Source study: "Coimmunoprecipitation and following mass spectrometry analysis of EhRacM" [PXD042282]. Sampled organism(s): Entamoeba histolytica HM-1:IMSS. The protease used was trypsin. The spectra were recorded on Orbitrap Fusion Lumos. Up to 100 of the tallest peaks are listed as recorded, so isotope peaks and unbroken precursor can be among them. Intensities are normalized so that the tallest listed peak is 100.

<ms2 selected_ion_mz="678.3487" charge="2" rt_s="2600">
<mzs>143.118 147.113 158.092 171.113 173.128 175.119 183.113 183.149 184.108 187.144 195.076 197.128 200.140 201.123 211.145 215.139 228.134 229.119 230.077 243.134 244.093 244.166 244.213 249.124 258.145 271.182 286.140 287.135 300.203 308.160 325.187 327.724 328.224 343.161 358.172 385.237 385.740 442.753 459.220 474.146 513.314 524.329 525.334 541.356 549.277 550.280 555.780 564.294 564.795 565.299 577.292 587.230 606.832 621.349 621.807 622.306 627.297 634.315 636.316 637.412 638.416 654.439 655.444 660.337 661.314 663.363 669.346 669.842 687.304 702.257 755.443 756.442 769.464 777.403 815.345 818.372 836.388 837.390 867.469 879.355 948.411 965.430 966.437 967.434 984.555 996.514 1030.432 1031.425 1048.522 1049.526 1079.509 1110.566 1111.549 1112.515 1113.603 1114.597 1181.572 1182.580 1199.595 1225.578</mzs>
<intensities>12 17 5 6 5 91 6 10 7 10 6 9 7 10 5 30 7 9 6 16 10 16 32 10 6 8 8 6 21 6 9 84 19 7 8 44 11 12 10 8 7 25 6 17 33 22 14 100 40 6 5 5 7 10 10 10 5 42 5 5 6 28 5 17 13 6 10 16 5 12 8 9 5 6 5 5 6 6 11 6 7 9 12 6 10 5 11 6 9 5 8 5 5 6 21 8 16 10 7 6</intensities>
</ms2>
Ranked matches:
1) LDNEDDLPLRR: 99%
Mods: none
Formula: C56H94N18O21
Matched intensity: 52%
Backbone bonds with an ion: 8 of 10
Residues the ladder does not order: P8-R10
Peak labels:
158.092,y1-NH3
175.119,y1
183.149,internal LP-CO
201.123,a2
211.145,internal LP
229.119,b2
230.077,internal DN
244.093,internal NE
327.724,y5 2+
328.224,y5 2+ iso1
343.161,b3
385.237,y6 2+
385.740,y6 2+ iso1
442.753,y7 2+
474.146,internal DNED
524.329,y4-NH3
525.334,y4-NH3 iso1
541.356,y4
555.780,y9-NH3 2+
564.294,y9 2+
564.795,y9 2+ iso1
565.299,y9 2+ iso2
587.230,b5
621.807,y10 2+
622.306,y10 2+ iso1
637.412,y5-NH3
654.439,y5
655.444,y5 iso1
669.346,p-H2O 2+
669.842,p-NH3 2+
702.257,b6
769.464,y6
815.345,b7
867.469,y7-NH3
996.514,y8-NH3
1181.572,b10
1182.580,b10 iso1
1225.578,y10-NH3